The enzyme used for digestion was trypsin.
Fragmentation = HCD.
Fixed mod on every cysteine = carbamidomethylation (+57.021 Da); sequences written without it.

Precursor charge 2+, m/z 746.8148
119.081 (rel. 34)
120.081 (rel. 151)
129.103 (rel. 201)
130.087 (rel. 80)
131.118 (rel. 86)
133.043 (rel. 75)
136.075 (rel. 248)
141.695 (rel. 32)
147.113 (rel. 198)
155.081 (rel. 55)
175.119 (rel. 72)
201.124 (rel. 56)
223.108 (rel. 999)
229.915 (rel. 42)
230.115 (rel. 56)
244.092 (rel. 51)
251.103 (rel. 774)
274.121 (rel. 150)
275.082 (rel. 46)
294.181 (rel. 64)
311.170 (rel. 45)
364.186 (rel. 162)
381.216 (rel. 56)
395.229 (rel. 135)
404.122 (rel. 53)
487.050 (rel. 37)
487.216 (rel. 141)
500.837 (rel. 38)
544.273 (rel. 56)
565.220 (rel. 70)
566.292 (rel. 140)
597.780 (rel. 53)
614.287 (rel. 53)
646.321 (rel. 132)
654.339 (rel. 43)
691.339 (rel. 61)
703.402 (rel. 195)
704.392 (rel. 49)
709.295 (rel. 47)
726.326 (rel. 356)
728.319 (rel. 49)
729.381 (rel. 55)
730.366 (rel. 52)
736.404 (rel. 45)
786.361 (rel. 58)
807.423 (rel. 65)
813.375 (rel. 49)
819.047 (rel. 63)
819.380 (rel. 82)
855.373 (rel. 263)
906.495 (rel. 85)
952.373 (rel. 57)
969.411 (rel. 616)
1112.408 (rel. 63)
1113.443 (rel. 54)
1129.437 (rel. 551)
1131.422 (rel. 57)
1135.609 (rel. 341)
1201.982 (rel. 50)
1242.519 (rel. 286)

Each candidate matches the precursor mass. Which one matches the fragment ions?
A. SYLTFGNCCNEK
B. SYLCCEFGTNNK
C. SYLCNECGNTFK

C, namely SYLCNECGNTFK. Looking at matched b and y ions, we get 6 for A, 7 for B and 12 for C.

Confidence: 0.99
Fragment matches:
147.11 → y1
294.18 → y2
395.23 → y3
566.29 → y5
726.33 → y6
855.37 → y7
969.41 → y8
1129.44 → y9
565.22 → y9^2+
1242.52 → y10
251.10 → b2
364.19 → b3
129.10 → y1-H2O
130.09 → y1-NH3
709.30 → y6-NH3
952.37 → y8-NH3
1112.41 → y9-NH3
223.11 → a2
244.09 → NE internal
274.12 → LC internal
275.08 → CN internal
404.12 → CNE internal
120.08 → imm F
133.04 → imm C(cam)
136.08 → imm Y